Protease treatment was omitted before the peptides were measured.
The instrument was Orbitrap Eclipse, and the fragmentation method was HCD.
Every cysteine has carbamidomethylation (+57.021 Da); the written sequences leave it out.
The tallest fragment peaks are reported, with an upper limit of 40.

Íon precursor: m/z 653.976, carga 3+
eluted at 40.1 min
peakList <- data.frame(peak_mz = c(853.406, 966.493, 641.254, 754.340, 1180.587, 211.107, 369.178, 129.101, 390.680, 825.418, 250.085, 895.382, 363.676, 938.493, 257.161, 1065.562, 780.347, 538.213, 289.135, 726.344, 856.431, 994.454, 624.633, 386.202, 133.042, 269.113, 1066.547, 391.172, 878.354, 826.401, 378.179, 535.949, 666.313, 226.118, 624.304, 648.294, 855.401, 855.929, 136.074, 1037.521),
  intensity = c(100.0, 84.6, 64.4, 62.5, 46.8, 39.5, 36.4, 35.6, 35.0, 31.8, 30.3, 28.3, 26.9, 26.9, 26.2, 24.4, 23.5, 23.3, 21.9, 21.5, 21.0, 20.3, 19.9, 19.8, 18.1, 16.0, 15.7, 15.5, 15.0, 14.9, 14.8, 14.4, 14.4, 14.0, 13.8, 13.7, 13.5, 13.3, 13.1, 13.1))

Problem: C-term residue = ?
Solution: Alanine (A)

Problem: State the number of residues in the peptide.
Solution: 16 residues long.

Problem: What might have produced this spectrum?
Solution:
  (-17.03)-QEDERIVLVDNKCKCA, 99%

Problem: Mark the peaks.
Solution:
mz,ion
853.406,b7
966.493,b8
641.254,b5
754.340,b6
1180.587,b10
390.680,y6(2+)
825.418,a7
250.085,y2
895.382,y7
938.493,a8
1065.562,b9
780.347,y6
538.213,y4
289.135,internal KC
726.344,a6
856.431,b14(2+) isotope
994.454,y8
133.042,C(cam) immonium
878.354,y7-17
378.179,y3
666.313,y5
855.929,b14(2+)

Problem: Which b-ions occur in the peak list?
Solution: b5, b6, b7, b8, b9, b10 and b14.

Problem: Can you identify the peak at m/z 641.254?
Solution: For m/z 641.254, the assignment is b5: the first 5 residues (QEDER), charge 1+.

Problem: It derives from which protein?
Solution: Immunoglobulin J chain (JCHAIN, P01591), residues 23 to 38.

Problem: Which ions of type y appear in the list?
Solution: y2, y3, y4, y5, y6, y7 and y8.